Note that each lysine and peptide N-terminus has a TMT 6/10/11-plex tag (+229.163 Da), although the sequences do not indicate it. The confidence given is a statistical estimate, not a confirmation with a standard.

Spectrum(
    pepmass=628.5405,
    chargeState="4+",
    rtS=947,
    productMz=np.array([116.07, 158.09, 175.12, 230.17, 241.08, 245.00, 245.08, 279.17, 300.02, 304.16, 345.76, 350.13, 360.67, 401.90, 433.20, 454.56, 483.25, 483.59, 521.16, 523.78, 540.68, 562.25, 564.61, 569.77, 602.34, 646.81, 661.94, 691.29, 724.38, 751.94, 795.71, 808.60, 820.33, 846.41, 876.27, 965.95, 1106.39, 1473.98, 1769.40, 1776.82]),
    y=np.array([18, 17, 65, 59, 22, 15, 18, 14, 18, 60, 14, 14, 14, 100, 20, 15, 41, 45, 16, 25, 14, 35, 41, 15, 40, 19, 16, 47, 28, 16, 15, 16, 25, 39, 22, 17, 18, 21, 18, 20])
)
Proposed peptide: RSEKEDEDEDEEEEER, probability 99%
Mods: only the fixed ones
Mass error: +1.2 ppm
Matched intensity: 62%
Cleavages seen: 9 of 15
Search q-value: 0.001
Observed mass: 2510.133 Da
Order not fixed by the main ion series: R1-E3, K4-D6, E7-D8, E9-D10
Annotation:
401.90,b6+++
175.12,y1+
304.16,y2+
230.17,cleaved tag
691.29,y5+
483.59,b8+++ isotope
564.61,b10+++
483.25,b8+++
602.34,b3+
846.41,b10++
562.25,y4+
724.38,b8++
820.33,y6+
433.20,y3+
245.08,int ED
158.09,y1-NH3+

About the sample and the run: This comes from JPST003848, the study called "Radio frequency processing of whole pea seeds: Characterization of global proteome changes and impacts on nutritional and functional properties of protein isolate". Source species: Lathyrus oleraceus subsp. oleraceus. Protease for the digest: trypsin. Mass spectrometer Q Exactive, fragmentation HCD.